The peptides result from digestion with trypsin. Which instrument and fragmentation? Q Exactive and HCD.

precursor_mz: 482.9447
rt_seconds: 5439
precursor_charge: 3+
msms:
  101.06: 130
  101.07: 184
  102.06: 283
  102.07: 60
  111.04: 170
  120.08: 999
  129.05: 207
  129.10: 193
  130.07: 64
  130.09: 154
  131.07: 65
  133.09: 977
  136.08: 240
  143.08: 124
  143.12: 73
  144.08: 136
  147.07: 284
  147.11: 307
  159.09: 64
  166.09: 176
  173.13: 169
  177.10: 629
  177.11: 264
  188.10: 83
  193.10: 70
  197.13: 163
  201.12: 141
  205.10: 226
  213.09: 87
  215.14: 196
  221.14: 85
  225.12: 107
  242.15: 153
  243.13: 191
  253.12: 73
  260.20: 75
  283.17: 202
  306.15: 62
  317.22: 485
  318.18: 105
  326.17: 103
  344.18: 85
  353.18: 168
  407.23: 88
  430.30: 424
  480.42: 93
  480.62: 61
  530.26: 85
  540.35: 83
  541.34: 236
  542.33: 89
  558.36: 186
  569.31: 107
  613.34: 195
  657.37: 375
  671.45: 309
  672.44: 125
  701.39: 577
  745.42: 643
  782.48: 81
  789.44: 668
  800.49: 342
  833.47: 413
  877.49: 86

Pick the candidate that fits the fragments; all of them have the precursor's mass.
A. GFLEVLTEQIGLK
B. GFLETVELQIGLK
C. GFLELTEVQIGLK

GFLETVELQIGLK, candidate B.

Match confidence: confident
Peak identities: {"y1 +K": 147.11, "y2 +L": 260.20, "y3 +G": 317.22, "y4 +I": 430.30, "y5 +Q": 558.36, "y6 +L": 671.45, "y7 +E": 800.49, "b2 +GF": 205.10, "b3 +L": 318.18, "y1-H2O": 129.10, "y1-NH3": 130.09, "y5-NH3": 541.34, "y7-H2O": 782.48, "b5-H2O": 530.26, "a2": 177.10, "internal-LET-H2O": 326.17, "internal-LET": 344.18, "Imm-Q": 101.07, "Imm-E": 102.06, "Imm-F": 120.08}